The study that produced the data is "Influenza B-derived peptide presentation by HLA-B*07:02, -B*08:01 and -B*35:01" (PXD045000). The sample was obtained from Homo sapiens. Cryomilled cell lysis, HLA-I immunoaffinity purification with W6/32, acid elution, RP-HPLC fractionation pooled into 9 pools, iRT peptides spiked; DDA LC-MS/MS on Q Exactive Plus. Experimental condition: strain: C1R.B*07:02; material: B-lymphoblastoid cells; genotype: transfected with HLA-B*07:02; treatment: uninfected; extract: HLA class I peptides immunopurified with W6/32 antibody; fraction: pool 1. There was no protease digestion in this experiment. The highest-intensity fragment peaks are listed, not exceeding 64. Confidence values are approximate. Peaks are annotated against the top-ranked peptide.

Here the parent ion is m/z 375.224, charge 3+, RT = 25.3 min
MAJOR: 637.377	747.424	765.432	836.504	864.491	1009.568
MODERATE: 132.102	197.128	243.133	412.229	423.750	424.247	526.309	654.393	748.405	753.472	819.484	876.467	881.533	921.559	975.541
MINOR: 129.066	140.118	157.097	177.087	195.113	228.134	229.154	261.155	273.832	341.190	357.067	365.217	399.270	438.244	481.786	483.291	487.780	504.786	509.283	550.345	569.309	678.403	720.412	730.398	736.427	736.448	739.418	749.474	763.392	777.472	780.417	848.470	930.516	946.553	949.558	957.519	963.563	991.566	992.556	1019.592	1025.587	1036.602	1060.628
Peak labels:
y1 +L 132.102
b3 +SPR 341.190
b4 +A 412.229
b5 +P 509.283
b6 +K 637.377
b7 +Q 765.432
b8 +V 864.491
b9 +Q 992.556
y2-NH3 243.133
y9-NH3 1019.592
b7-H2O 747.424
b7-NH3 748.405
b8-H2O 2+ 423.750
b8-NH3 2+ 424.247
b9-NH3 975.541
b9-H2O 2+ 487.780
a2 157.097
a8 836.504
internal QV 228.134
internal PRAPK 550.345
internal PRAPKQ 678.403
Best candidate: SPRAPKQVQL
Confidence: firm
Lower-ranked matches: n/a
Elemental formula: C49H86N16O14; Monoisotopic mass: 1122.6509 Da; Share of listed intensity explained: 55%; Backbone bonds with an ion: 7 of 9; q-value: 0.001; From protein: Ras-related protein Rab-20 (RAB20, Q9NX57); Protein positions: 142-151